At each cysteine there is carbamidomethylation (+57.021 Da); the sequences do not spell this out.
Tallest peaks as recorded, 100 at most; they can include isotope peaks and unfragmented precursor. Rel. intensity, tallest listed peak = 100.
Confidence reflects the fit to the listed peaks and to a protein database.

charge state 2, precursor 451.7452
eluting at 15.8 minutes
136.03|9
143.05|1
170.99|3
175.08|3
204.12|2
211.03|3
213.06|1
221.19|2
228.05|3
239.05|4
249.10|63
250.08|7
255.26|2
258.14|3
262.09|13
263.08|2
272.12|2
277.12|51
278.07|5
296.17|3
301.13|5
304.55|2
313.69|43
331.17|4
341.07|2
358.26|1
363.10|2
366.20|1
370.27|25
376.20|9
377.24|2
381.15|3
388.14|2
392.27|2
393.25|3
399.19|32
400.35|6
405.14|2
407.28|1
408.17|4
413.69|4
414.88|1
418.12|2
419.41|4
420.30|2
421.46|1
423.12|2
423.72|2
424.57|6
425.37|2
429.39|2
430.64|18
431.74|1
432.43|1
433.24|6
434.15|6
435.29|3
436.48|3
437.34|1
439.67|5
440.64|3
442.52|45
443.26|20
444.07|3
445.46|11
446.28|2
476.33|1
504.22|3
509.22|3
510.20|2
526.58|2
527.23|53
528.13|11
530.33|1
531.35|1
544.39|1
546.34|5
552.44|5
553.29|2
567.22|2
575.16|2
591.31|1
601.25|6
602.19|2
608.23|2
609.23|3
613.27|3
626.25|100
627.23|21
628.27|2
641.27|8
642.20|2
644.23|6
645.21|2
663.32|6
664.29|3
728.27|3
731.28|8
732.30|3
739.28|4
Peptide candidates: {"YLVQHSR": "almost certain, 99%"}
Molecular formula: C40H63N13O11
Explained intensity: 65%
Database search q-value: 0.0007
Residues whose order the peaks leave open: none
Marked peaks:
175.08 y1
262.09 y2
399.19 y3
527.23 y4
626.25 y5
313.69 y5²⁺
370.27 y6²⁺
277.12 b2
376.20 b3
504.22 b4
641.27 b5
728.27 b6
381.15 y3-H2O
509.22 y4-H2O
609.23 y5-NH3
249.10 a2
442.52 precursor-H2O²⁺
377.24 b3+i
400.35 y3+i
528.13 y4+i
627.23 y5+i
642.20 b5+i

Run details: Experimental condition: run type: standard; material: synthetic tryptic peptide pool. For these measurements the instrument was Orbitrap Fusion ETD and fragmentation was done by CID. Fragment m/z values are accurate only to about 0.5. Sample: chemically synthesised peptides.